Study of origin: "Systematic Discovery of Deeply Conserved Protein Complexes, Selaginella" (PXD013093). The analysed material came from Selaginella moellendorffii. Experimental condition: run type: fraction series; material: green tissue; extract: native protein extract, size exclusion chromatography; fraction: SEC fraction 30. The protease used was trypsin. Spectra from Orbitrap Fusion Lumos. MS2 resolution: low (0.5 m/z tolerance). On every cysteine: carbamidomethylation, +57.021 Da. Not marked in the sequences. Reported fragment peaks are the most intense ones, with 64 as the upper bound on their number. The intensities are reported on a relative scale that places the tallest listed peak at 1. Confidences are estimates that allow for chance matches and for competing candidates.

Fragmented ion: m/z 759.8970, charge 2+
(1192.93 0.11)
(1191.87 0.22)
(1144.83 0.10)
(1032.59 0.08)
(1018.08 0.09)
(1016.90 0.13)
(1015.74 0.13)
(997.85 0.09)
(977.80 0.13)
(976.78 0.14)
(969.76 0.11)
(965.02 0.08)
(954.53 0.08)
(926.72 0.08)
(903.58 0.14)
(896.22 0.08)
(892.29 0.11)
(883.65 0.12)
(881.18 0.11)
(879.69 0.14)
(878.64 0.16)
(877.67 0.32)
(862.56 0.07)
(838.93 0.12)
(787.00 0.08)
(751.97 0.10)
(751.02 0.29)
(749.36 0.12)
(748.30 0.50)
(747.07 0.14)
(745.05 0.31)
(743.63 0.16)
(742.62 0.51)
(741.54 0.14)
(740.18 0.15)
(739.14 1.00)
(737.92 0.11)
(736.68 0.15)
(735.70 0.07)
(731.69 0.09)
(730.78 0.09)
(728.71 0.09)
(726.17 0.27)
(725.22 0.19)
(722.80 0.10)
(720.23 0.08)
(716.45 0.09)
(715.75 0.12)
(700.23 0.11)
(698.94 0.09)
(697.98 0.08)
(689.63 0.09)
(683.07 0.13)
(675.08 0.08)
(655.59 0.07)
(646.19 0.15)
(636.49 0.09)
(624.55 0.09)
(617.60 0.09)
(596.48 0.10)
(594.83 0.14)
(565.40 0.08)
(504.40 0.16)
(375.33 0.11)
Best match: EVVSQVEMLESIR
Match probability: 99%
PTMs: none | Molecular formula: C64H111N17O23S | Precursor mass error: +2.3 ppm | Share of listed intensity explained: 29% | Bond coverage: 8 of 12 | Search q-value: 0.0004 | From protein: NmrA-like domain-containing protein (SELMODRAFT_97487, D8RMR4) | Protein's organism: Selaginella moellendorffii | Precursor neutral mass: 1517.779 Da | Stretches of unproven order: E1-V2, S4-Q5, S11-R13
Peak identities:
ion	m/z
y3	375.33
y4	504.40
y5	617.60
y6	748.30
y7	877.67
y8	976.78
y10	1191.87
y10(2+)	596.48
y11(2+)	646.19
b9	1015.74
b10	1144.83
b6-H2O	624.55
precursor-H2O(2+)	751.02
y6 isotope	749.36
y7 isotope	878.64
y10 isotope	1192.93